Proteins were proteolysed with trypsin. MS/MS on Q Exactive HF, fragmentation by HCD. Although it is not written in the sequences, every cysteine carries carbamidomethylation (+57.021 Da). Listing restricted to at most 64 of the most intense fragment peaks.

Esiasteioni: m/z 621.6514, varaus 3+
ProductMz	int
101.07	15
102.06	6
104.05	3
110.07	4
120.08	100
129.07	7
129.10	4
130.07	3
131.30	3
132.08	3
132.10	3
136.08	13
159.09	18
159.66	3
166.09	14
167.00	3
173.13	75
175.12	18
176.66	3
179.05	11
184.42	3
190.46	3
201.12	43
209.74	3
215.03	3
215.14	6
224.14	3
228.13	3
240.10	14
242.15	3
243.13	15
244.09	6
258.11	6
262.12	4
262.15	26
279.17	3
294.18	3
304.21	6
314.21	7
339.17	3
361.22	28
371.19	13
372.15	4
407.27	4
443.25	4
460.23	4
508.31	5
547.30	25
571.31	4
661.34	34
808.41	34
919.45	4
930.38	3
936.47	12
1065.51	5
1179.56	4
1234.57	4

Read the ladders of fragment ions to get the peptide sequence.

Precursor m/z = 621.6514, charge = 3+, neutral mass = 1861.932 Da.

y series from the C-terminal end, starting value H2O + H+ (19.018):
y1 175.12: +156.10 = R
y2 262.15: +87.03 = S
y3 361.22: +99.07 = V
y4 547.30: +186.08 = W
y5 661.34: +114.04 = N
y6 808.41: +147.07 = F
y7 936.47: +128.06 = Q
y8 1065.51: +129.04 = E
y9 1179.56: +114.05 = N
From the end of the y ladder to the whole peptide (MH+): 683.38 = residues not identified by this step

The b ladder begins at 1.007 (a proton) and is read from the N-terminus:
b2 201.12: +200.11 = maybe L/I + S, or T + V; order not shown
b3 314.21: +113.09 = L/I
b4 443.25: +129.04 = E
b5 571.31: +128.06 = Q

From b 571.31, y 1179.56 and the neutral mass: 113.08 = L/I

So far the sequence reads [200.11]LEQLNEQFNWVSR, with masses in place of the unread parts. Each L may be isoleucine.

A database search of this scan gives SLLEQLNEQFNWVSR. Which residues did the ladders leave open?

200.11: SL, 200.116 by calculation
Peptide mass: 1861.932 Da (calculated).

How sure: very high
Peak labels: {"101.07": "imm(Q)", "102.06": "imm(E)", "120.08": "imm(F)", "159.09": "imm(W)", "173.13": "a2", "175.12": "y1", "201.12": "b2", "215.14": "LE-28 internal", "228.13": "LN internal", "240.10": "EQ-18 internal", "242.15": "QL internal", "243.13": "LE internal", "244.09": "NE internal", "258.11": "EQ internal", "262.12": "FN internal", "262.15": "y2", "314.21": "b3", "361.22": "y3", "371.19": "LEQ internal", "372.15": "NEQ internal", "443.25": "b4", "460.23": "y7-17^2", "547.30": "y4", "571.31": "b5", "661.34": "y5", "808.41": "y6", "919.45": "y7-17", "936.47": "y7", "1065.51": "y8", "1179.56": "y9"}